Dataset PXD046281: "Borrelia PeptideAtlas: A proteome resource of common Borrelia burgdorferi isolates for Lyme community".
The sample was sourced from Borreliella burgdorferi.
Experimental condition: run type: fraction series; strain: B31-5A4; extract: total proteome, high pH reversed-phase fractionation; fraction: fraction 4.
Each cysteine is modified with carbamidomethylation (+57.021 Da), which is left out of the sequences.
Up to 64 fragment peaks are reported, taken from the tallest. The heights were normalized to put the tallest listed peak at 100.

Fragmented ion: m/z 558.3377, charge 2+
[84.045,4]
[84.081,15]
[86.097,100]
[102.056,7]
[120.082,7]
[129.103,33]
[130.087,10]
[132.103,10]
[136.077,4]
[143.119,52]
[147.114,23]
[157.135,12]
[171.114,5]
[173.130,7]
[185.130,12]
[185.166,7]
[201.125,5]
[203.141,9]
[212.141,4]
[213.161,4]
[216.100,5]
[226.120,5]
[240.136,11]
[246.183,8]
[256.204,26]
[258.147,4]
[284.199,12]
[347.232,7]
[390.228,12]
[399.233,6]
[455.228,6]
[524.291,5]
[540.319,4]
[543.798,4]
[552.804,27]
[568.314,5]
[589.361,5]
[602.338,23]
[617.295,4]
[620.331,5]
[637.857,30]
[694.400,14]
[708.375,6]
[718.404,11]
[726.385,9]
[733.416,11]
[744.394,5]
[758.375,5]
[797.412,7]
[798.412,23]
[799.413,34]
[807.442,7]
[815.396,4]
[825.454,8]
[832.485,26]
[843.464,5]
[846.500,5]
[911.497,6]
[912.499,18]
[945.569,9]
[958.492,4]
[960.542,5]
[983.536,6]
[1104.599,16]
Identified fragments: {"y_1": 147.114, "y_3": 347.232, "y_5": 589.361, "y_7": 832.485, "y_8": 945.569, "b_1": 171.114, "b_2": 284.199, "y_1-H2O": 129.103, "y_1-NH3": 130.087, "a_1": 143.119, "a_2": 256.204, "imm E-H2O": 84.045, "imm K-NH3": 84.081, "imm L/I": 86.097, "imm E": 102.056}
Peptide call: (+42.01)-KIDKLEISK
Estimated confidence: 0.99
PTMs: acetylation on the N-terminus
Precursor error: +1.0 ppm
Neutral mass: 1114.661 Da
Stretches of unproven order: D3-K4, L5-E6, I7-S8